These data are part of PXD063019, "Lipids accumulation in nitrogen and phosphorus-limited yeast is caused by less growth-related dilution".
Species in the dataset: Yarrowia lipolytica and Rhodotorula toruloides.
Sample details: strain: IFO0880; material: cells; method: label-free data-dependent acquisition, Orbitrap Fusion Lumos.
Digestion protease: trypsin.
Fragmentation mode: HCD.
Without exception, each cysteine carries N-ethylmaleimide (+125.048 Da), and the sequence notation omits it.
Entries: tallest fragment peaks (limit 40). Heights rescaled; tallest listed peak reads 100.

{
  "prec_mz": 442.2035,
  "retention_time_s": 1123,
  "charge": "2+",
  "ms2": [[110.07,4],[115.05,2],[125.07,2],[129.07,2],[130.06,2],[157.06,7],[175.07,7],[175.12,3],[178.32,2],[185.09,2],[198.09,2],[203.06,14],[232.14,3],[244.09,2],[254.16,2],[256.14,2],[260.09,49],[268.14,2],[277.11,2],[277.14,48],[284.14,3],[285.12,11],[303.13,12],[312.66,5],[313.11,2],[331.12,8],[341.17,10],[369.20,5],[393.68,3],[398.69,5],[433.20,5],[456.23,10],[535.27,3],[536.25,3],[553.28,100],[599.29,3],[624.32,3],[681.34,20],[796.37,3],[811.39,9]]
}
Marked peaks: y1+ +R (175.12) | y2+ +G (232.14) | y3+ +H (369.20) | y4+ +S (456.23) | y5+ +P (553.28) | y5++ (277.14) | y6+ +A (624.32) | y6++ (312.66) | y7+ +G (681.34) | y7++ (341.17) | y8+ +D (796.37) | y8++ (398.69) | b2+ +SD (203.06) | b3+ +G (260.09) | b4+ +A (331.12) | y5-H2O+ (535.27) | y5-NH3+ (536.25) | y5-H2O++ (268.14) | b4-H2O+ (313.11) | a2+ (175.07) | a4+ (303.13) | p-H2O++ (433.20) | internal GA (129.07) | internal PS (185.09) | internal DGA (244.09) | H immonium (110.07)
Potential peptides:
1. SDGAPSHGR	99%
Precursor mass error: -2.2 ppm; Cleavages seen: 8 of 8; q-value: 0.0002; Observed mass: 882.392 Da; Residues whose order the peaks leave open: none